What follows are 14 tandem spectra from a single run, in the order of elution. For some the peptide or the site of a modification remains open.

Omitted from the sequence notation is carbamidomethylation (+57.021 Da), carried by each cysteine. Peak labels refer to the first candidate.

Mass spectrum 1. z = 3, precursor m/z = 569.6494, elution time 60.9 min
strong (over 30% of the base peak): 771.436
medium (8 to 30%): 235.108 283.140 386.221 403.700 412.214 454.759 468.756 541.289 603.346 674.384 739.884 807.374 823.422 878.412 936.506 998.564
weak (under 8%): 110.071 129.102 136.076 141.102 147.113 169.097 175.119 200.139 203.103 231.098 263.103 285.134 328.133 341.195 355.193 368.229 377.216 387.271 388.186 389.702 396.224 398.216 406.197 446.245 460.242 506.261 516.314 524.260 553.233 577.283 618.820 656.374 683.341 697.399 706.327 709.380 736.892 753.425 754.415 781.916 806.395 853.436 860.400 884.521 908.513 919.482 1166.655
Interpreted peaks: 175.119 y1 +R, 387.271 y3 +VL, 516.314 y4 +E, 603.346 y5 +S, 674.384 y6 +A, 771.436 y7 +P, 386.221 y7²⁺, 884.521 y8 +L, 998.564 y9 +N, 1166.655 y11 +PA, 541.289 b4, 709.380 b6 +PA, 355.193 b6²⁺, 823.422 b7 +N, 412.214 b7²⁺, 936.506 b8 +L, 468.756 b8²⁺, 656.374 y6-H2O, 753.425 y7-H2O, 754.415 y7-NH3, 377.216 y7-H2O²⁺, 524.260 b4-NH3, 806.395 b7-NH3, 403.700 b7-NH3²⁺, 919.482 b8-NH3, 460.242 b8-NH3²⁺, 908.513 a8, 141.102 int. PA-CO, 169.097 int. PA, 283.140 int. PAN, 285.134 int. FH, 396.224 int. PANL, 110.071 immonium H
Best hit: KQFHPANLPASEVLR
Confidence in the match: 99%
Monoisotopic mass: 1705.9264 Da
Precursor error: -0.0 ppm
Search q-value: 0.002
Stretches of unproven order: K1-H4, P5-A6, V13-L14

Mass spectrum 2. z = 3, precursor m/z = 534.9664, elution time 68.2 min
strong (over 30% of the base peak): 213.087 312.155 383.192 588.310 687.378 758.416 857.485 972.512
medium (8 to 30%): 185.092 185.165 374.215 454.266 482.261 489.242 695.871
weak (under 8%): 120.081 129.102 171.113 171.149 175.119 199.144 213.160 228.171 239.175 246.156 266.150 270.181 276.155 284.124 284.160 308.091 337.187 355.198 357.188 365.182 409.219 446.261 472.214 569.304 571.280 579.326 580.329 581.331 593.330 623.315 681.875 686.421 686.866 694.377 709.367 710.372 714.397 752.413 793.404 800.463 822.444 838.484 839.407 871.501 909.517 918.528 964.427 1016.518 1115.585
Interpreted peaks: 276.155 y2 +KE, 446.261 y4 +AV, 593.330 y5 +F, 694.377 y6 +T, 822.444 y8 +GA, 695.871 y13²⁺, 752.413 y14²⁺ +L, 213.160 b2 +VL, 838.484 b8, 909.517 b9 +A, 579.326 b11²⁺ +TF, 686.866 y13-H2O²⁺, 185.165 a2, 120.081 immonium F
Best hit: VLVRPTDGATFAVKE
Confidence in the match: 90%
Monoisotopic mass: 1601.8777 Da
Precursor error: -0.2 ppm
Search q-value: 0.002
Stretches of unproven order: V3-D7, A12-V13, K14-E15

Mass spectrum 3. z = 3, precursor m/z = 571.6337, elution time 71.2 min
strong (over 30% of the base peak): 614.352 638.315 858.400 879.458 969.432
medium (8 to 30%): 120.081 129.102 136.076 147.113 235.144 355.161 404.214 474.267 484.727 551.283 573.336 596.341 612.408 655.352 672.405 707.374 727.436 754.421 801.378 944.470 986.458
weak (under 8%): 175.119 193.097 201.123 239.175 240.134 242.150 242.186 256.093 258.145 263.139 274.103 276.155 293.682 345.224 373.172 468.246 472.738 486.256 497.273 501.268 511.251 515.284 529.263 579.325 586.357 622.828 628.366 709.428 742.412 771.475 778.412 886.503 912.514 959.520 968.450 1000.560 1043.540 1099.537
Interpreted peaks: 147.113 y1 +K, 276.155 y2 +E, 404.214 y4 +GA, 551.283 y5 +F, 638.315 y6 +S, 801.378 y7 +Y, 858.400 y8 +G, 986.458 y9 +Q, 1099.537 y10 +L, 242.186 b2 +LK, 515.284 b5 +DGT, 258.145 b5²⁺, 614.352 b6 +V, 727.436 b7 +L, 912.514 b9 +QG, 129.102 y1-H2O, 968.450 y9-H2O, 969.432 y9-NH3, 484.727 y9-H2O²⁺, 497.273 b5-H2O, 596.341 b6-H2O, 709.428 b7-H2O, 586.357 a6, 201.123 int. TV, 242.150 int. LQ, 256.093 int. DGT-H2O, 274.103 int. DGT, 373.172 int. DGTV, 120.081 immonium F, 136.076 immonium Y
Best hit: LKDGTVLQGYSFGAEK
Confidence in the match: 99%
Monoisotopic mass: 1711.8781 Da
Precursor error: +0.7 ppm
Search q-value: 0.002
Stretches of unproven order: L1-K2, D3-T5, G13-A14

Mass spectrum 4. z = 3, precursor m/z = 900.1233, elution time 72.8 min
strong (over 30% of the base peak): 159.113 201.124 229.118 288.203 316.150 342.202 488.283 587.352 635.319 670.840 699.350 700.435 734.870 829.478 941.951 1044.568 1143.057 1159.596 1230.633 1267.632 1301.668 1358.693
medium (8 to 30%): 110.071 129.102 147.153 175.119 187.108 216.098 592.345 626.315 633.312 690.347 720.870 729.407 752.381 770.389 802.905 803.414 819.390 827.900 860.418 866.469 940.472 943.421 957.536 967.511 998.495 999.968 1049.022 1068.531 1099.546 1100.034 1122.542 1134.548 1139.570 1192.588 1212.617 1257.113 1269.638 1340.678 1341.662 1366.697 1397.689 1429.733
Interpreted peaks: 175.119 y1 +R, 288.203 y2 +I, 488.283 y4 +AE, 587.352 y5 +V, 700.435 y6 +L, 829.478 y7 +E, 957.536 y8 +Q, 1044.568 y9 +S, 1159.596 y10 +D, 1230.633 y11 +A, 1301.668 y12 +A, 1358.693 y13 +G, 1429.733 y14 +A, 1122.542 y21²⁺, 229.118 b2 +DL, 342.202 b3 +L, 592.345 b5 +LH, 729.407 b6 +H, 866.469 b7 +H, 967.511 b8 +T, 1269.638 b11 +STN, 635.319 b11²⁺, 1340.678 b12 +A, 670.840 b12²⁺, 1397.689 b13 +G, 699.350 b13²⁺, 734.870 b14²⁺ +A, 770.389 b15²⁺ +A, 827.900 b16²⁺ +D, 999.968 b19²⁺ +SQE, 1212.617 y11-H2O, 1341.662 y13-NH3, 626.315 b11-H2O²⁺, 690.347 b13-H2O²⁺, 819.390 b16-NH3²⁺, 201.124 a2, 216.098 int. TN, 110.071 immonium H
Best hit: DLLLHHHTSTNAGAADSQELVAEIR
Confidence in the match: 99%
Monoisotopic mass: 2697.3471 Da
Precursor error: +0.4 ppm
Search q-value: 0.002
Stretches of unproven order: D1-L2, S9-N11, A22-E23

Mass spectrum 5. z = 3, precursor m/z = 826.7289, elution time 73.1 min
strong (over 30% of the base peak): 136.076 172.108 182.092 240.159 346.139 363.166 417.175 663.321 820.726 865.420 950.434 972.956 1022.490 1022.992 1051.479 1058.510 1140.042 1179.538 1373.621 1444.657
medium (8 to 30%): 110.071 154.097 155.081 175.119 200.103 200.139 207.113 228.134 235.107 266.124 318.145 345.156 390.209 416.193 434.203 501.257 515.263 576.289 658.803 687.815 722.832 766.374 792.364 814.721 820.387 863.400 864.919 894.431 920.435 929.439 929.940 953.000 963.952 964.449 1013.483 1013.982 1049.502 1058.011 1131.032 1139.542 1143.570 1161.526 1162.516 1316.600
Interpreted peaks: 175.119 y1 +R, 390.209 y4 +GTG, 576.289 y5 +W, 663.321 y6 +S, 792.364 y7 +E, 863.400 y8 +A, 950.434 y9 +S, 1051.479 y10 +T, 1179.538 y11 +Q, 1316.600 y12 +H, 658.803 y12²⁺, 1373.621 y13 +G, 1444.657 y14 +A, 722.832 y14²⁺, 1162.516 y11-NH3, 820.726 p-H2O³⁺, 266.124 int. AGH, 345.156 int. WGT, 110.071 immonium H, 136.076 immonium Y
Best hit: RQ[Deamidated]AYAVSEKAGHQTSAESWGTGR
Confidence in the match: 70%
Runners-up: RQAYAVSEKAGHQTSAESWGTGR with an M+1 precursor (prob. 15%)

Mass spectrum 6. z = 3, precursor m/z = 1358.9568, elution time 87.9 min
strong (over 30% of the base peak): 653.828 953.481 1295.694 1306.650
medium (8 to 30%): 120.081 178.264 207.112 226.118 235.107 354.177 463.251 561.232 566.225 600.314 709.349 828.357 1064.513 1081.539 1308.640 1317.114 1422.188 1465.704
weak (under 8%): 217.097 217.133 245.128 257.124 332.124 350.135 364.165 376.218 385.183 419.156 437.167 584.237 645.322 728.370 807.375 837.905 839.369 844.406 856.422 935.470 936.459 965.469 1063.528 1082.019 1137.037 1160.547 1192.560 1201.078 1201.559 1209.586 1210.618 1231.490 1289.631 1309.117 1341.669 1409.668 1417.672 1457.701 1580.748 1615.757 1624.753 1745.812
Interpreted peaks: 376.218 y3 +TQK, 463.251 y4 +S, 600.314 y5 +H, 728.370 y6 +Q, 856.422 y7 +Q, 953.481 y8 +P, 1081.539 y9 +Q, 1209.586 y10 +Q, 1306.650 y11 +P, 653.828 y11²⁺, 1317.114 y22²⁺, 1422.188 y24²⁺ +PL, 1465.704 y25²⁺ +S, 1745.812 y30²⁺, 235.107 b2 +FS, 584.237 b5 +FSD, 828.357 b7 +PF, 1231.490 b11, 935.470 y8-H2O, 936.459 y8-NH3, 1063.528 y9-H2O, 1064.513 y9-NH3, 1192.560 y10-NH3, 1289.631 y11-NH3, 645.322 y11-NH3²⁺, 1417.672 y12-NH3, 709.349 y12-NH3²⁺, 965.469 y16-NH3²⁺, 1137.037 y19-NH3²⁺, 1201.078 y20-NH3²⁺, 217.097 b2-H2O, 364.165 b3-H2O, 566.225 b5-H2O, 207.112 a2, 354.177 a3, 217.133 int. PF-CO, 226.118 int. QP, 245.128 int. PF, 257.124 int. QQ, 332.124 int. FSD-H2O, 350.135 int. FSD, 385.183 int. QQQ, 437.167 int. SFSD, 561.232 int. PFSND, 120.081 immonium F
Best hit: FSFSDPFSNDSPLSQQQSQQQQQQPQQPQQHSTQK with an M+1 precursor
Confidence in the match: 90%
Monoisotopic mass: 4072.8536 Da
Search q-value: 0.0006
Stretches of unproven order: F1-S2, F3-D5, P6-F7, S8-D10, P12-L13, S14-Q24, T33-K35

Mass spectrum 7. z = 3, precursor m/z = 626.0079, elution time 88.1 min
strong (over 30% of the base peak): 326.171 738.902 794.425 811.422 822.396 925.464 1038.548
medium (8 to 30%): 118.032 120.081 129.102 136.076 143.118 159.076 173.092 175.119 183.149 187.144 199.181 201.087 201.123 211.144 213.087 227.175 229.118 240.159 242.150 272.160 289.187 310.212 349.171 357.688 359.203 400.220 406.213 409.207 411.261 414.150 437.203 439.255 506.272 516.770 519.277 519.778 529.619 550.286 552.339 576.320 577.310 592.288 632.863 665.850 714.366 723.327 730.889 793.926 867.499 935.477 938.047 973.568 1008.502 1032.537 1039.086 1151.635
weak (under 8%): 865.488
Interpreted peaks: 175.119 y1 +R, 359.203 y3 +PS, 506.272 y4 +F, 577.310 y5 +A, 714.366 y6 +H, 357.688 y6²⁺, 811.422 y7 +P, 406.213 y7²⁺, 925.464 y8 +N, 1038.548 y9 +I, 519.778 y9²⁺, 1151.635 y10 +I, 576.320 y10²⁺, 632.863 y11²⁺ +I, 738.902 y13²⁺ +PD, 159.076 b2 +TG, 272.160 b3 +I, 400.220 b4 +Q, 349.171 y6-NH3²⁺, 793.926 y14-H2O²⁺, 794.425 y14-NH3²⁺, 199.181 int. II-CO, 201.123 int. DI-CO, 213.087 int. PD, 227.175 int. II, 229.118 int. DI, 242.150 int. IQ, 326.171 int. PDI, 439.255 int. PDII, 552.339 int. PDIII, 120.081 immonium F
Best hit: TGIQPDIIINPHAFPSR
Confidence in the match: 99%
Monoisotopic mass: 1875.0003 Da
Precursor error: +0.8 ppm
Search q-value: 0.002
Stretches of unproven order: T1-G2, P5-D6, P15-S16

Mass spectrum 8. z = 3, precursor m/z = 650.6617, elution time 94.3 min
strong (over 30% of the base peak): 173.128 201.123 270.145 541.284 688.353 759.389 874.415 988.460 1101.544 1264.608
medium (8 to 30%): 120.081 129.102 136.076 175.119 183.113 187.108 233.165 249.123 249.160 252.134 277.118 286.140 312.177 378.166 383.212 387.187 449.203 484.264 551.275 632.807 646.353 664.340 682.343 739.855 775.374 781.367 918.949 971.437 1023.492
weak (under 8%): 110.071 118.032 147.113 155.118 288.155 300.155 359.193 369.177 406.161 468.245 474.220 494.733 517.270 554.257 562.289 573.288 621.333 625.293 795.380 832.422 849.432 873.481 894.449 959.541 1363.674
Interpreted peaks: 175.119 y1 +R, 312.177 y2 +H, 383.212 y3 +A, 484.264 y4 +T, 541.284 y5 +G, 688.353 y6 +F, 759.389 y7 +A, 874.415 y8 +D, 988.460 y9 +N, 494.733 y9²⁺, 1101.544 y10 +I, 551.275 y10²⁺, 1264.608 y11 +Y, 632.807 y11²⁺, 1363.674 y12 +V, 682.343 y12²⁺, 739.855 y13²⁺ +D, 775.374 y14²⁺ +A, 918.949 y17²⁺ +SSL, 201.123 b2 +LS, 288.155 b3 +S, 849.432 b8, 971.437 y9-NH3, 183.113 b2-H2O, 270.145 b3-H2O, 173.128 a2, 286.140 int. ADV, 300.155 int. LAD, 359.193 int. SSLA, 378.166 int. DVY, 387.187 int. SLAD, 449.203 int. ADVY, 110.071 immonium H, 120.081 immonium F, 136.076 immonium Y
Best hit: LSSLADVYINDAFGTAHR
Confidence in the match: 99%
Monoisotopic mass: 1948.9643 Da
Precursor error: -0.5 ppm
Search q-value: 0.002
Stretches of unproven order: none

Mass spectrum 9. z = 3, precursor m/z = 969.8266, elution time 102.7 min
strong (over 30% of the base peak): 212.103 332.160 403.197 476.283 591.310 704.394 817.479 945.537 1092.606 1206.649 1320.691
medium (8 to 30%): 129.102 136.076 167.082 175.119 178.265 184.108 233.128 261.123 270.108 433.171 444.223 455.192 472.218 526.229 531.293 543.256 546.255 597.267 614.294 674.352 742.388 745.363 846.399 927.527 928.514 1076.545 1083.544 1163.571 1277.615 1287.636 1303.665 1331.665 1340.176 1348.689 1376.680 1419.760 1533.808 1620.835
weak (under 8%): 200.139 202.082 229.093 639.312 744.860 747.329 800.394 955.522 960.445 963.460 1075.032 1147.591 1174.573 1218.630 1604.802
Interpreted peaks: 175.119 y1 +R, 476.283 y4 +STL, 591.310 y5 +D, 704.394 y6 +I, 817.479 y7 +L, 945.537 y8 +Q, 1092.606 y9 +F, 1206.649 y10 +N, 1320.691 y11 +N, 1419.760 y12 +V, 1533.808 y13 +N, 1620.835 y14 +S, 1083.544 y19²⁺, 1147.591 y20²⁺ +K, 1218.630 y22²⁺ +AA, 1348.689 y24²⁺ +PY, 212.103 b2 +PN, 472.218 b4 +PY, 543.256 b5 +A, 614.294 b6 +A, 742.388 b7 +K, 1287.636 b12, 744.860 b14²⁺ +SN, 927.527 y8-H2O, 928.514 y8-NH3, 1303.665 y11-NH3, 1075.032 y19-NH3²⁺, 1340.176 y24-NH3²⁺, 455.192 b4-NH3, 526.229 b5-NH3, 597.267 b6-NH3, 184.108 a2, 444.223 a4, 200.139 int. AK, 202.082 int. SN, 229.093 int. NN, 233.128 int. PY-CO, 261.123 int. PY, 270.108 int. PGD, 332.160 int. PYA, 403.197 int. PYAA, 433.171 int. PGDY, 531.293 int. PYAAK, 546.255 int. PGDYL, 136.076 immonium Y, 745.363 b14²⁺+i
Best hit: PNPYAAKPGDYLSNVNNFQLIDSTLR
Confidence in the match: 99%
Monoisotopic mass: 2906.4563 Da
Precursor error: +0.6 ppm
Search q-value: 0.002
Stretches of unproven order: P1-N2, P3-Y4, P8-L12, S23-L25

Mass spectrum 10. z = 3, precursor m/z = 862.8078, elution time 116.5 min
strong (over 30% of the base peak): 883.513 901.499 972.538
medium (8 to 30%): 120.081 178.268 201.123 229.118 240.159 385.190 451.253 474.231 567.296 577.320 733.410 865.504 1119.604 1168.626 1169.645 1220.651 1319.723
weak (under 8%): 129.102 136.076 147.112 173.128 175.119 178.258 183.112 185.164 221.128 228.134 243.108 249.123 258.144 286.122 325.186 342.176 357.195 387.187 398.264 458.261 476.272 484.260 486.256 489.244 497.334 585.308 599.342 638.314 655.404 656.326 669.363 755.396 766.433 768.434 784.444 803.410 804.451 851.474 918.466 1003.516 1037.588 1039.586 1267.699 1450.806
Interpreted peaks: 147.112 y1 +K, 476.272 y4 +TEV, 577.320 y5 +T, 733.410 y7 +GV, 804.451 y8 +A, 901.499 y9 +P, 451.253 y9²⁺, 972.538 y10 +A, 1119.604 y11 +F, 1220.651 y12 +T, 1319.723 y13 +V, 129.102 y1-H2O, 458.261 y4-H2O, 120.081 b2-NH3²⁺, 1450.806 b14-NH3, 173.128 int. VT-CO, 183.112 int. VT-H2O, 201.123 int. VT, 221.128 int. TF-CO, 228.134 int. AGV, 229.118 int. VE, 249.123 int. TF, 258.144 int. TGV, 286.122 int. PGM, 325.186 int. PAGV, 385.190 int. PGMV, 387.187 int. VETG, 484.260 int. PGMVV, 585.308 int. PGMVVT
Best hit: RVETGVIKPGMVVTFAPAGVTTEVK
Confidence in the match: 90%
Monoisotopic mass: 2585.4251 Da
Precursor error: -9.1 ppm
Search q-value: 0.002
Stretches of unproven order: R1-V12, G19-V20, T22-V24

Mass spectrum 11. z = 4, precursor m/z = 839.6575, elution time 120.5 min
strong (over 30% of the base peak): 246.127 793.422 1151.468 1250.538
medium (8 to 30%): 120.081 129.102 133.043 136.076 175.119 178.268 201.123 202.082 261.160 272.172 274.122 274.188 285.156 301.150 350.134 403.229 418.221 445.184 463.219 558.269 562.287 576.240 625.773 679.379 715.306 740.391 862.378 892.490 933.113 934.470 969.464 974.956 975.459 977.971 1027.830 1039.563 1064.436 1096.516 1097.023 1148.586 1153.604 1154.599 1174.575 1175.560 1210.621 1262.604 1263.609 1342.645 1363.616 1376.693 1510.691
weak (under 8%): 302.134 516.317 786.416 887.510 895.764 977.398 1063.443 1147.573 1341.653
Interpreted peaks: 175.119 y1 +R, 418.221 y3 +WG, 715.306 y5 +CH, 862.378 y6 +F, 977.398 y7 +D, 1064.436 y8 +S, 1151.468 y9 +S, 576.240 y9²⁺, 1250.538 y10 +V, 625.773 y10²⁺, 1363.616 y11 +I, 1510.691 y12 +F, 974.956 y16²⁺, 1096.516 y18²⁺ +KD, 1342.645 y22²⁺, 933.113 y23³⁺ +L, 1027.830 y26³⁺ +GNI, 274.122 b2 +CI, 445.184 b4 +GN, 558.269 b5 +I, 133.043 a1, 246.127 a2, 201.123 int. LS, 261.160 int. LF, 285.156 int. IGN, 350.134 int. SDF, 120.081 immonium F, 136.076 immonium Y, 975.459 y16²⁺+i, 1097.023 y18²⁺+i
Best hit: CIGNILSEYIKDPNNLFIVSSDFCHWGR with an M+1 precursor
Confidence in the match: 99%
Monoisotopic mass: 3353.5962 Da
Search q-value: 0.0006
Stretches of unproven order: C1-I2, G3-N4, S7-I10, K11-D12, P13-L16, C24-H25, W26-G27

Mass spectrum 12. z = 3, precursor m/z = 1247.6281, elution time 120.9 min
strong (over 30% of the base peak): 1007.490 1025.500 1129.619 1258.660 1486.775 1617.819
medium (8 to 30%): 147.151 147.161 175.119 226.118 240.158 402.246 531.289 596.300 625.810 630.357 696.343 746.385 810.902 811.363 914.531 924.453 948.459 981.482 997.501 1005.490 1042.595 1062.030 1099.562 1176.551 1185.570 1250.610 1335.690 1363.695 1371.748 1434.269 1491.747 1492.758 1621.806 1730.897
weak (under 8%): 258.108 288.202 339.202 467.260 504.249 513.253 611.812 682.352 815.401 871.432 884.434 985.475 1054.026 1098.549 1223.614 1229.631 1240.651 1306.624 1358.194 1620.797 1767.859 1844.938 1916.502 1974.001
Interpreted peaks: 175.119 y1 +R, 1007.490 y17²⁺, 1306.624 y25²⁺, 1129.619 b10, 1767.859 y15-NH3, 884.434 y15-NH3²⁺, 1240.651 b12-NH3, 1229.631 b24-H2O²⁺
Best hit: MNM[Oxidation]LIVGRVVAGVGGSGLQTLCFVIGCTMVGERSR
Confidence in the match: 30%
Runners-up: QVEFKVVDVEPEEYAVVAQDTIIHWEGEPINR with an M+2 precursor (prob. 20%)

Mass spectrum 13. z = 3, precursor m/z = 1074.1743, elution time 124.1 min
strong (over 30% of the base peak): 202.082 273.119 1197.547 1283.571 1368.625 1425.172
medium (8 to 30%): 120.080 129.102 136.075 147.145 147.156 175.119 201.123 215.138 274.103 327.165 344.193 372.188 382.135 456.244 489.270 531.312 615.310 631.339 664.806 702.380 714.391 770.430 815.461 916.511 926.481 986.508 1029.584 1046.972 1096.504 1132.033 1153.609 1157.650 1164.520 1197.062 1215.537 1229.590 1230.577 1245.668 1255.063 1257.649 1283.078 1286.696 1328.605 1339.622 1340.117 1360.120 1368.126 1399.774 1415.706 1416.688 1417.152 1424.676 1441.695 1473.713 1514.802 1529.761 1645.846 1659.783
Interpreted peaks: 175.119 y1 +R, 770.430 y5, 986.508 y7 +TD, 1230.577 y9 +EN[Deamidated], 1046.972 y16²⁺, 1096.504 y17²⁺ +V, 1132.033 y18²⁺ +A, 1197.547 y19²⁺ +M, 1255.063 y20²⁺ +D, 1283.571 y21²⁺ +G, 1340.117 y22²⁺ +L, 1368.625 y23²⁺ +G, 1425.172 y24²⁺ +L, 202.082 b2 +SN, 273.119 b3 +A, 372.188 b4 +V, 1360.120 y23-NH3²⁺, 344.193 a4, 120.080 immonium F, 136.075 immonium Y
Best hit: SNAVLGLGDMAVCFNNLVDEN[Deamidated]TDYLYRR
Confidence in the match: 40%
Runners-up: SNAVLGLGDMAVCFNN[Deamidated]LVDENTDYLYRR (prob. 30%); SNAVLGLGDMAVCFN[Deamidated]NLVDENTDYLYRR (prob. 25%)

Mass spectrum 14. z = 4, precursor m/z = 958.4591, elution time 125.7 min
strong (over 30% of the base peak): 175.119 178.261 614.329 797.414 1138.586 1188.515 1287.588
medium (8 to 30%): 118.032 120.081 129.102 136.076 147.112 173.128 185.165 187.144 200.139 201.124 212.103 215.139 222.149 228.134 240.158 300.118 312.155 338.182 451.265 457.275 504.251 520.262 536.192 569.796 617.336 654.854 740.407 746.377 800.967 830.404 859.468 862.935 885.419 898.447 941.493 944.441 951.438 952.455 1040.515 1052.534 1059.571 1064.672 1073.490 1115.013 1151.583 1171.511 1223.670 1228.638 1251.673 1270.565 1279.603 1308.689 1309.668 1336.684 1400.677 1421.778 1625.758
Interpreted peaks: 175.119 y1 +R, 338.182 y2 +Y, 451.265 y3 +L, 614.329 y4 +Y, 830.404 y6 +TD, 944.441 y7 +N, 1073.490 y8 +E, 1188.515 y9 +D, 1287.588 y10 +V, 1400.677 y11 +L, 300.118 b3 +SPD, 520.262 b10²⁺, 1138.586 b11 +V, 569.796 b11²⁺, 1251.673 b12 +L, 1308.689 b13 +G, 654.854 b13²⁺, 1421.778 b14 +L, 797.414 b16²⁺ +GD, 862.935 b17²⁺ +M, 898.447 b18²⁺ +A, 1270.565 y10-NH3, 617.336 b12-H2O²⁺, 1223.670 a12, 187.144 int. TI-CO, 200.139 int. NL-CO, 215.139 int. TI, 228.134 int. NL, 536.192 int. CFNN, 120.081 immonium F, 136.076 immonium Y
Best hit: SPDPTIRSNAVLGLGDMAVCFNNLVDENTDYLYR with an M+1 precursor
Confidence in the match: 95%
Monoisotopic mass: 3828.8087 Da
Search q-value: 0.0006
Stretches of unproven order: S1-D3, P4-A10, G15-D16, V19-N23, T29-D30

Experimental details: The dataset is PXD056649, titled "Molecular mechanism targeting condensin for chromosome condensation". Sample from Saccharomyces cerevisiae. Sample conditions: material: recombinant full-length Sgo1 with condensin holo-complex; treatment: BS3 crosslinking; extract: gel band, GluC then trypsin digest. Protease: trypsin. The instrument was Orbitrap Fusion Lumos.